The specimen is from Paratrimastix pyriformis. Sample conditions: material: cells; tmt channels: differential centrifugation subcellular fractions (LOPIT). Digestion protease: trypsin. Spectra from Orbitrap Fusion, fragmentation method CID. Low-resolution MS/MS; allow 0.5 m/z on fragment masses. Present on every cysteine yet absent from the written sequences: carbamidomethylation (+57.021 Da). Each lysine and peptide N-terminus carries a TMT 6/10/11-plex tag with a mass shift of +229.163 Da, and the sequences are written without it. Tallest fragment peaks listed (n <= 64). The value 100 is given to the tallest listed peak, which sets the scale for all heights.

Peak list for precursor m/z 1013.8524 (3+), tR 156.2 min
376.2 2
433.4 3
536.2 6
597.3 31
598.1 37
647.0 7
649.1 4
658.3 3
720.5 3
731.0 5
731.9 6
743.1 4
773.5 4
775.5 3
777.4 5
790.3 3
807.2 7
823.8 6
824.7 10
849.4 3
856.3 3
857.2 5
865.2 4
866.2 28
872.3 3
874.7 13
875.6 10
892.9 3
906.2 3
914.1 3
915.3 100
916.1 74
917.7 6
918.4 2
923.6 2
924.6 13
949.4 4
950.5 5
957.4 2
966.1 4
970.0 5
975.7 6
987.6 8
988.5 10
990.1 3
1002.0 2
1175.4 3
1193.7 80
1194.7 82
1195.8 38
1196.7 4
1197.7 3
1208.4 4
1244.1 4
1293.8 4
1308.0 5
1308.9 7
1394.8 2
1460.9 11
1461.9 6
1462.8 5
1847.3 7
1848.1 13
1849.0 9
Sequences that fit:
1. SLTLETINDDEWTVPFGDQLCK (secure, 99%)
Mods: only the fixed ones
Molecular formula: C129[13C]8H213N29[15N]2O44S
Intensity explained: 38%
Termini: one end was not made by the enzyme
Residues whose order the peaks leave open: S1-E5, T6-I7, D9-E11, W12-T13, P15-F16, G17-D18, Q19-L20
Peak annotations: 915.3 b14-H2O(2+), 1193.7 y8, 597.3 y8(2+), 874.7 b6 or b13(2+), 1460.9 b11, 987.6 b7, 647.0 y9(2+), 1461.9 b11+i, 536.2 y2, 777.4 y4, 731.0 b11(2+), 970.0 y14(2+), 949.4 y6, 773.5 b5, 376.2 y1